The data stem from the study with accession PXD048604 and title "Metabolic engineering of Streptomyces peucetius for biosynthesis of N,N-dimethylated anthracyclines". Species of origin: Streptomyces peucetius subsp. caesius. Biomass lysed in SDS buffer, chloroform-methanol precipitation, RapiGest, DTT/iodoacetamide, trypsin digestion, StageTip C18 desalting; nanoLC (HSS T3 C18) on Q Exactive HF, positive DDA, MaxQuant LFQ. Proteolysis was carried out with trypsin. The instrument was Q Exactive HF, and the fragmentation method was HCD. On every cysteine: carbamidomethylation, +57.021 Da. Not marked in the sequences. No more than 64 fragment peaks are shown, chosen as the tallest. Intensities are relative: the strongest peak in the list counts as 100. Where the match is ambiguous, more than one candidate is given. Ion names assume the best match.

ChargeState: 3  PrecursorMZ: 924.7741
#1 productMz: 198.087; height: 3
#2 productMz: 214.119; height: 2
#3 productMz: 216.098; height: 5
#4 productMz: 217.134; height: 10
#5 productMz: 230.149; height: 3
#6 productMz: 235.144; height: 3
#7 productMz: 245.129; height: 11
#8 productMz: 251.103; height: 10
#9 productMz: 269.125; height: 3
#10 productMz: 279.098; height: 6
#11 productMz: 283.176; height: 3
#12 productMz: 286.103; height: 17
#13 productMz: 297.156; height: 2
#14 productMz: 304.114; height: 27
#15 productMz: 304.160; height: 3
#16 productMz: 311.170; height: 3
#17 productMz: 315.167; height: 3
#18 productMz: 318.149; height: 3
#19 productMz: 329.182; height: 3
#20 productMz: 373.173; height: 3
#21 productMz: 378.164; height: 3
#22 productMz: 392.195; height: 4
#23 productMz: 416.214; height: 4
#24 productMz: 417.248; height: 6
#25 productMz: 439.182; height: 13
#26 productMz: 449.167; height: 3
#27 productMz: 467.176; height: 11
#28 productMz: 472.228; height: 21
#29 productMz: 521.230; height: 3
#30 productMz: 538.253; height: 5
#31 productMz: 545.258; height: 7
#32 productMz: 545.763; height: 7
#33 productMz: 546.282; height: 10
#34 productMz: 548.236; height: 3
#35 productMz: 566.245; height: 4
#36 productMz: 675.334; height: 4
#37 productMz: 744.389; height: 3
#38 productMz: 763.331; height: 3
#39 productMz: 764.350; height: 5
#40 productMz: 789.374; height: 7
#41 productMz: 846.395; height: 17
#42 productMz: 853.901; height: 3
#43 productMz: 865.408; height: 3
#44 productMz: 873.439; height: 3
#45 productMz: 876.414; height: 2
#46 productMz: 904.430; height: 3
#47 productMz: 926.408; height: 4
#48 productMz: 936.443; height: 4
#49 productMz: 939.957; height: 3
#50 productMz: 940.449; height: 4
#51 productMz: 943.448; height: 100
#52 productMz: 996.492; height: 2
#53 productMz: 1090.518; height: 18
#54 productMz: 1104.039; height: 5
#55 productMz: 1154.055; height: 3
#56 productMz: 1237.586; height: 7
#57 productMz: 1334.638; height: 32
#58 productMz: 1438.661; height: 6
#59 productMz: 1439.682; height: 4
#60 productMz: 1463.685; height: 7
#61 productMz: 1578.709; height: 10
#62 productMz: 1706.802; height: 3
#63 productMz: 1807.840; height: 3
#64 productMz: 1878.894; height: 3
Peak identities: {"304.160": "y2+", "417.248": "y3+", "546.282": "y4+", "675.334": "y5+", "789.374": "y6+", "846.395": "y7+", "943.448": "y8+", "472.228": "y8++", "1090.518": "y9+", "545.763": "y9++", "1237.586": "y10+", "1334.638": "y11+", "1463.685": "y12+", "1578.709": "y13+", "1706.802": "y14+", "853.901": "y14++", "1807.840": "y15+", "904.430": "y15++", "1878.894": "y16+", "939.957": "y16++", "996.492": "y17++", "1104.039": "y19++", "304.114": "b3+", "467.176": "b4+", "566.245": "b5+", "1438.661": "b13+", "286.103": "b3-H2O+", "449.167": "b4-H2O+", "548.236": "b5-H2O+", "763.331": "b7-H2O+", "876.414": "b8-H2O+", "439.182": "a4+", "538.253": "a5+", "198.087": "internal NT-H2O", "214.119": "internal VN", "216.098": "internal NT", "217.134": "internal PF-CO", "230.149": "internal TK", "245.129": "internal PF", "251.103": "internal DY-CO", "269.125": "internal PGN", "279.098": "internal DY", "297.156": "internal VNT-H2O", "311.170": "internal NTI-H2O", "315.167": "internal VNT", "329.182": "internal NTI", "373.173": "internal KDE", "378.164": "internal DYV", "392.195": "internal PFF", "416.214": "internal ATKD"}
Proposed sequence: STDYVNTIATKDEPFFPGNEEIER (firm)
Mods: none | Calculated mass: 2771.2926 Da | Mass error: +2.8 ppm | Bonds covered: 19 of 23 | Protein: Pyruvate dehydrogenase E1 component (aceE, A0ABY6I4J5) | Species: Streptomyces peucetius | Observed mass: 2771.300 Da | Order taken from the database: S1-D3, N6-T7, E23-R24